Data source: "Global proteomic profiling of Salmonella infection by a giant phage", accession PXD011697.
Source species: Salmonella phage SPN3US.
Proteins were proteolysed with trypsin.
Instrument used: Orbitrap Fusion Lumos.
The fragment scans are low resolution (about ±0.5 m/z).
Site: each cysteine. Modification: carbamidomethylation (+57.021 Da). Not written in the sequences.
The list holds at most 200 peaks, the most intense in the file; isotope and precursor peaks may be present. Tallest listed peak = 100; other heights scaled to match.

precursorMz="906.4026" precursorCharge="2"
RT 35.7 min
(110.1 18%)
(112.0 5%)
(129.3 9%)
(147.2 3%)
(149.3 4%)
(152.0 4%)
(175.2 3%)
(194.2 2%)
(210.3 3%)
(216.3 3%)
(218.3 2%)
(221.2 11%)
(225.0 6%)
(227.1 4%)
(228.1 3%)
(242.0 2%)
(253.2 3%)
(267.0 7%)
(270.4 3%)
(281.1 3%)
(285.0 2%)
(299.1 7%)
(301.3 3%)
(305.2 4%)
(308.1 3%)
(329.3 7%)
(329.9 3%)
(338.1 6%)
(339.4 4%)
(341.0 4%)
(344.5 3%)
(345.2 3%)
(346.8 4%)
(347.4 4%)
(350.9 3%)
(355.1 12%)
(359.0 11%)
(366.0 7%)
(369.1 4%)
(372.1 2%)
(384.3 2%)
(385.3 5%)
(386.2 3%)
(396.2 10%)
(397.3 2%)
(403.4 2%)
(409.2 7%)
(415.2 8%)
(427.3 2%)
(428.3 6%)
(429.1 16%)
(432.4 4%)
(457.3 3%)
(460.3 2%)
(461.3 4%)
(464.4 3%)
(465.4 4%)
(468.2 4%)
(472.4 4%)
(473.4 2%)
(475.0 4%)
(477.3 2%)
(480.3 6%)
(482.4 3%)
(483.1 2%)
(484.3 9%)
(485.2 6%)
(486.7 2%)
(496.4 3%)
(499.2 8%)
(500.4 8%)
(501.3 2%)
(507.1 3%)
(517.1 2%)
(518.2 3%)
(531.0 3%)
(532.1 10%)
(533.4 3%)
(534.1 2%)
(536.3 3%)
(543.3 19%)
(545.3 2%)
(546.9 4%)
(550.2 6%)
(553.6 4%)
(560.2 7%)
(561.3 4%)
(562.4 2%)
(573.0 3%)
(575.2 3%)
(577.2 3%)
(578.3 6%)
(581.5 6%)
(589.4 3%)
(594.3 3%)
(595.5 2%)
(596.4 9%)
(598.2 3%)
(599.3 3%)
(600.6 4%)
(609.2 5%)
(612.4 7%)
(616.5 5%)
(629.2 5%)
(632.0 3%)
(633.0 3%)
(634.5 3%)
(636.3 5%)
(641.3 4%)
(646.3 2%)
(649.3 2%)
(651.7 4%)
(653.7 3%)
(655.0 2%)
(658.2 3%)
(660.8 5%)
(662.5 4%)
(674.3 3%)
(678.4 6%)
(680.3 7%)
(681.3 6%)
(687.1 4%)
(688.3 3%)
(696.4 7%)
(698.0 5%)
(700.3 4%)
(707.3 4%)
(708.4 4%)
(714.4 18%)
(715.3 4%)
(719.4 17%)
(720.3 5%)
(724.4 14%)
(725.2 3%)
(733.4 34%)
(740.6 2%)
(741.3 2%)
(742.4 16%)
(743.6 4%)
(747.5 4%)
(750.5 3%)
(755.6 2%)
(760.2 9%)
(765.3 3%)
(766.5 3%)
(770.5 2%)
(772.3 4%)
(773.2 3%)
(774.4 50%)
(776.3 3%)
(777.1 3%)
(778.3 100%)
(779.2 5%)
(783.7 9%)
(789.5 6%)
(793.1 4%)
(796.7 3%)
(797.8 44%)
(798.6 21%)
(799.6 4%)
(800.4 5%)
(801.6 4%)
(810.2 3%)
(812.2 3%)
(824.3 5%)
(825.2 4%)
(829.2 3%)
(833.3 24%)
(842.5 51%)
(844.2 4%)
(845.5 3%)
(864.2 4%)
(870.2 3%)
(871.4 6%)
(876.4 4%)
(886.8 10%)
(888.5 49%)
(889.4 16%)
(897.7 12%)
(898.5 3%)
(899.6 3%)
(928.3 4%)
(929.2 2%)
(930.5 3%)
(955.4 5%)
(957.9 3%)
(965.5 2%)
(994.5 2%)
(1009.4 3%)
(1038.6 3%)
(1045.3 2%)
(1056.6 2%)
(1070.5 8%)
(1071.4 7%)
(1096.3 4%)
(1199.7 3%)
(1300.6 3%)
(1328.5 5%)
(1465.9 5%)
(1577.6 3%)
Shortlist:
- LRDNPQCADQ[+0.9840]EHEAK [98%]
Chemical formula: C72H114N24O29S; Mass error: +0.1 ppm; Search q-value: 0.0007; Order not fixed by the main ion series: L1-D3, C7-A8, Q10-E11
Annotated peaks: [(147.2, "y1 +K"), (218.3, "y2 +A"), (484.3, "y4 +HE"), (742.4, "y6 +Q[+0.9840]E"), (429.1, "y7++ +D"), (714.4, "y12++"), (385.3, "b3 +LRD"), (499.2, "b4 +N"), (596.4, "b5 +P"), (724.4, "b6 +Q"), (955.4, "b8 +CA"), (1070.5, "b9 +D"), (1328.5, "b11 +Q[+0.9840]E"), (733.4, "b12++ +H"), (797.8, "b13++ +E"), (833.3, "b14++ +A"), (129.3, "y1-H2O"), (253.2, "b2-NH3"), (578.3, "b5-H2O"), (707.3, "b6-NH3"), (1577.6, "b13-NH3"), (696.4, "a6"), (897.7, "parent-H2O++"), (110.1, "Imm-H")]